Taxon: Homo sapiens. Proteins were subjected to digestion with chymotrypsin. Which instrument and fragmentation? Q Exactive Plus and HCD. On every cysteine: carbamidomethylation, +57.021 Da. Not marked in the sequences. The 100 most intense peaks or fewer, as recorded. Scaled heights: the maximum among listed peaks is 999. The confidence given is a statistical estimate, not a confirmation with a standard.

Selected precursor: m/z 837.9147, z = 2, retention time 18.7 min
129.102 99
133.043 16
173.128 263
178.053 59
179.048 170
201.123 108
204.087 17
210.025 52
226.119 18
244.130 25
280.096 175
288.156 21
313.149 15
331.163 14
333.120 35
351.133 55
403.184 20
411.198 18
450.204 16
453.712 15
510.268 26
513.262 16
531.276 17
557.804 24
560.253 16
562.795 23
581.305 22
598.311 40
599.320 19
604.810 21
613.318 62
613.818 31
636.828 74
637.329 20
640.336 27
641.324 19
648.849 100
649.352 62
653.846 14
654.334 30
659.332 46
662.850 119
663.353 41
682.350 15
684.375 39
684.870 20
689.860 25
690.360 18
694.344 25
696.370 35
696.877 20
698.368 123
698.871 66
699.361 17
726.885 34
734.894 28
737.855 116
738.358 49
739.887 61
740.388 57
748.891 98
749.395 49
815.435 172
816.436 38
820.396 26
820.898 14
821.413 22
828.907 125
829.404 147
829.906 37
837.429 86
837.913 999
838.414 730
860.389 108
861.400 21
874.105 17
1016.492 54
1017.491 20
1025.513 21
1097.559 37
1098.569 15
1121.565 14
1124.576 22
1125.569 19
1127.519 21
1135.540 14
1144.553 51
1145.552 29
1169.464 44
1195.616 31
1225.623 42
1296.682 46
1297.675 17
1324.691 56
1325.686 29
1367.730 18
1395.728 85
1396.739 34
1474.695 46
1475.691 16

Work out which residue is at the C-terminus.
Cysteine (C)

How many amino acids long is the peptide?
15 amino acid residues.

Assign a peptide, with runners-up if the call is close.
1) SISDKQRPGQQVATC [0.99]

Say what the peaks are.
imm. C(cam) (133.043) | a2 (173.128) | y1 (179.048) | b2 (201.123) | internal DK (244.130) | y2 (280.096) | b3 (288.156) | internal SDK-H2O (313.149) | internal SDK (331.163) | y3-H2O (333.120) | y3 (351.133) | b4 (403.184) | internal PGQQ (411.198) | y4 (450.204) | internal PGQQV (510.268) | b5-H2O (513.262) | b5 (531.276) | y5-H2O (560.253) | internal PGQQVA (581.305) | b11-NH3^2 (604.810) | b11^2 (613.318) | b11^2 isotope (613.818) | y11^2 (636.828) | y11^2 isotope (637.329) | b6-H2O (641.324) | b12-H2O^2 (653.846) | b12-NH3^2 (654.334) | b6 (659.332) | b12^2 (662.850) | b12^2 isotope (663.353) | b13-NH3^2 (689.860) | b13-NH3^2 isotope (690.360) | y12^2 (694.344) | b13^2 (698.368) | b13^2 isotope (698.871) | y13^2 (737.855) | y13^2 isotope (738.358) | b14-H2O^2 (739.887) | b14-H2O^2 isotope (740.388) | b14^2 (748.891) | b14^2 isotope (749.395) | b7 (815.435) | b7 isotope (816.436) | prec-H2O^2 (828.907) | prec-NH3^2 (829.404) | prec-NH3^2 isotope (829.906) | prec^2 (837.913) | prec^2 isotope (838.414) | y8 (860.389) | y8 isotope (861.400) | y9 (1016.492) | y9 isotope (1017.491) | b10 (1097.559) | b10 isotope (1098.569) | y10-NH3 (1127.519) | y10 (1144.553) | y10 isotope (1145.552) | b11 (1225.623) | b12 (1324.691) | b12 isotope (1325.686) | a13 (1367.730) | b13 (1395.728) | b13 isotope (1396.739) | y13 (1474.695) | y13 isotope (1475.691)

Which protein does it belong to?
Cold shock domain-containing protein E1 (CSDE1, O75534), residues 492 to 506.

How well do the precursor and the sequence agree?
A theoretical m/z of 837.9150 puts the error at -0.4 ppm.

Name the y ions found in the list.
y1, y2, y3, y4, y8, y9, y10, y11, y12 and y13.